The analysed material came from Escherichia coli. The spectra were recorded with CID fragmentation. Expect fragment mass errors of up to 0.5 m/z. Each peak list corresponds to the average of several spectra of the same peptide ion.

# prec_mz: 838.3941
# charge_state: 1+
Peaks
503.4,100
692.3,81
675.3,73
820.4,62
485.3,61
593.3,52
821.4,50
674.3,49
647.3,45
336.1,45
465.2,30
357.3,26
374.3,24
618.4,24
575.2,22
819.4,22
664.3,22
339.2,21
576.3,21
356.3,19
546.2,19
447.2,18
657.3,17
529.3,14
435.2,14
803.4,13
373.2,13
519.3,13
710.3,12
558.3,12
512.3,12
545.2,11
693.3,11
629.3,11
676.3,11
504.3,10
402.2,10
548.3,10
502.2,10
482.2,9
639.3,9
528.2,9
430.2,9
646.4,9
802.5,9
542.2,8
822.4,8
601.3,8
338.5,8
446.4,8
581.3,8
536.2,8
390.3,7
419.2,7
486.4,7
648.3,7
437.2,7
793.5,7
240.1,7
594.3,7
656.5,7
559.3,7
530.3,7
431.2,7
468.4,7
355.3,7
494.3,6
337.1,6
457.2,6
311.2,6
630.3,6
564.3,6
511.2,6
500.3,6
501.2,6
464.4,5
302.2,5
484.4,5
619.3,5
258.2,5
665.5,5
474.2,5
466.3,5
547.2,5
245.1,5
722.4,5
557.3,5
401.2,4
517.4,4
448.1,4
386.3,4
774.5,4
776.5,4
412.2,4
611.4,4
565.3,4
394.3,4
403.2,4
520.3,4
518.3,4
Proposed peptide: YGDEQVK (confident)
Molecular formula: C36H55N9O14 | Calculated mass: 837.3868 Da | Share of listed intensity explained: 52% | Protein: 2,3-bisphosphoglycerate-dependent phosphoglycerate mutase (gpmA, P62707) | Position in protein: 107-113 | Residues whose order the peaks leave open: none
Explained peaks:
- 374.3: y3
- 503.4: y4
- 618.4: y5
- 675.3: y6
- 336.1: b3
- 465.2: b4
- 593.3: b5
- 692.3: b6
- 356.3: y3-H2O
- 357.3: y3-NH3
- 485.3: y4-H2O
- 447.2: b4-H2O
- 575.2: b5-H2O
- 674.3: b6-H2O
- 664.3: a6
- 820.4: parent-H2O
- 448.1: b4-H2O+i
- 466.3: b4+i
- 486.4: y4-H2O+i
- 504.3: y4+i
- 594.3: b5+i
- 619.3: y5+i
- 676.3: y6+i
- 693.3: b6+i